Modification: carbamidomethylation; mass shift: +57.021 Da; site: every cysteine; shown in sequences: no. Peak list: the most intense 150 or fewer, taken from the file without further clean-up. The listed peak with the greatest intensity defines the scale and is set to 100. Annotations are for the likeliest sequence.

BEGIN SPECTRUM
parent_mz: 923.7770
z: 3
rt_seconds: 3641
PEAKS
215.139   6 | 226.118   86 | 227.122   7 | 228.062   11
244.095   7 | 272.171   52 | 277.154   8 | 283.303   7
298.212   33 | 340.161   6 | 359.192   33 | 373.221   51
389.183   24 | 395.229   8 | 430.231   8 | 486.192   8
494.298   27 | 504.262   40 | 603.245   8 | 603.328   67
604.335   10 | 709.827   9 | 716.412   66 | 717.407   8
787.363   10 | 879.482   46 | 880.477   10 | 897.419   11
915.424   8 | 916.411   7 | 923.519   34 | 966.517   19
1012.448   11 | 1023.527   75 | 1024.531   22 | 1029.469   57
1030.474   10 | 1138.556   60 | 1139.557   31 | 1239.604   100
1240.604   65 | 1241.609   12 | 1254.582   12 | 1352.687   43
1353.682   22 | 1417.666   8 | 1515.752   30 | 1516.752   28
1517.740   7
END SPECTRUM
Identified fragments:
int. LT	215.139
int. PQ	226.118
int. PQ isotope	227.122
int. DQ	244.095
y2	272.171
int. YL	277.154
b3	298.212
int. NPQ	340.161
y3	373.221
int. PQY	389.183
y4	504.262
y5	603.328
y5 isotope	604.335
y6	716.412
b7	787.363
y7	879.482
b9-H2O	897.419
b9	915.424
y8	966.517
b10-NH3	1012.448
y9	1023.527
y9 isotope	1024.531
b10	1029.469
b10 isotope	1030.474
y10	1138.556
y10 isotope	1139.557
y11	1239.604
y11 isotope	1240.604
y11 2nd isotope	1241.609
b12	1254.582
y12	1352.687
y12 isotope	1353.682
y13	1515.752
y13 isotope	1516.752
Rank 1: LAIMDQDGANPQYLTDGSYIVMTPR
Estimated probability: 99%
Calculated mass: 2768.3150 Da; Error: -2.1 ppm; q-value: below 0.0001; Protein match: Tol-Pal system protein TolB (tolB, Q9A3H4); Observed mass: 2768.309 Da; Residues the ladder does not order: L1-I3, M4-D7, G8-A9, P11-Q12, P24-R25

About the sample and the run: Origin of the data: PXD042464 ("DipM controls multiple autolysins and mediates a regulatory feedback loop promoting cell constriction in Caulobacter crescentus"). The analysed material came from Caulobacter vibrioides. Enzyme: trypsin. The mass spectrometer used was Q Exactive Plus, with HCD as the fragmentation method.